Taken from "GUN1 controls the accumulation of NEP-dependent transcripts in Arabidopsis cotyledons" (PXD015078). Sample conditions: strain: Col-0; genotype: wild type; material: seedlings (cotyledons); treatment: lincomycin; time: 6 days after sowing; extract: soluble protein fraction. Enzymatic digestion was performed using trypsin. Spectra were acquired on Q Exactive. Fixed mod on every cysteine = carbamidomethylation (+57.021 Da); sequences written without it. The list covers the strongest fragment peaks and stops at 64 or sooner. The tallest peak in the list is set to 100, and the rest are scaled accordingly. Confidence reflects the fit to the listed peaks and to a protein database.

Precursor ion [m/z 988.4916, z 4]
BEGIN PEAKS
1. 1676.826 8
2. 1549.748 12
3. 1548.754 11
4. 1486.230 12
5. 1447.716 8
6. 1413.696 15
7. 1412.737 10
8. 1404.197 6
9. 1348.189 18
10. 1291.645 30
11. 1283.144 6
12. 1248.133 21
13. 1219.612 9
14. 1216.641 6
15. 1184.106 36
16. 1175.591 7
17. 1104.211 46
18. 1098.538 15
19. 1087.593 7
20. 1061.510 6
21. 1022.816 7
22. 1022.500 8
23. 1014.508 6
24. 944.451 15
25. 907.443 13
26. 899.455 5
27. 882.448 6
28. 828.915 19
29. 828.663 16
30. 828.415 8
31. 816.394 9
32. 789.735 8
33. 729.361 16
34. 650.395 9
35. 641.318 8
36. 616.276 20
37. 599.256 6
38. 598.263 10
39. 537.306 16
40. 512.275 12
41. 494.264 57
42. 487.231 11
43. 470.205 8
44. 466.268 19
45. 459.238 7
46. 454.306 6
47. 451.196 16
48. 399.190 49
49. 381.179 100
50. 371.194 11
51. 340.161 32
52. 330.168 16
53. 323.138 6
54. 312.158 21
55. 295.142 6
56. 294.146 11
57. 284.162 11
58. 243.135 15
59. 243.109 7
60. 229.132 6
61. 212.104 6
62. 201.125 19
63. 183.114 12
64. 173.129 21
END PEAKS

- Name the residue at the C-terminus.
  Residue: lysine (K).

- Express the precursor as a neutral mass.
  Mass (neutral) 3949.937 Da, computed as (m/z − 1.00728) × 4.

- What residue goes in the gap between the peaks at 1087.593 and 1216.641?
  A difference of 129.048 is observed; it matches glutamate (E), residue mass 129.043.

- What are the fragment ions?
  173.129 -> SI-CO internal | 183.114 -> SI-H2O internal | 201.125 -> SI internal | 212.104 -> PGG internal | 243.109 -> GGQ internal | 243.135 -> LE internal | 284.162 -> a3 | 294.146 -> b3-H2O | 312.158 -> b3 | 330.168 -> SLE internal | 340.161 -> PGGQ internal | 371.194 -> a4 | 381.179 -> b4-H2O | 399.190 -> b4 | 487.231 -> PGGQF internal | 494.264 -> b5-H2O | 512.275 -> b5 | 537.306 -> y4 | 616.276 -> PGGQFE internal | 641.318 -> b6 | 650.395 -> y5 | 789.735 -> y20^3+ | 907.443 -> y15^2+ | 1014.508 -> y17^2+ | 1087.593 -> y9 | 1104.211 -> y30^3+ | 1175.591 -> y20-NH3^2+ | 1184.106 -> y20^2+ | 1216.641 -> y10 | 1219.612 -> y21^2+ | 1248.133 -> y22^2+ | 1283.144 -> y23-NH3^2+ | 1291.645 -> y23^2+ | 1348.189 -> y24^2+ | 1404.197 -> y25-NH3^2+ | 1447.716 -> y12 | 1486.230 -> y26^2+ | 1548.754 -> y13 | 1549.748 -> y13 M+1 | 1676.826 -> y14

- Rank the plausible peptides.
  {"(pyro)-QSISLEPGGQFELSGAPLETLHQTCAEVNSHLYQVK": "99%"}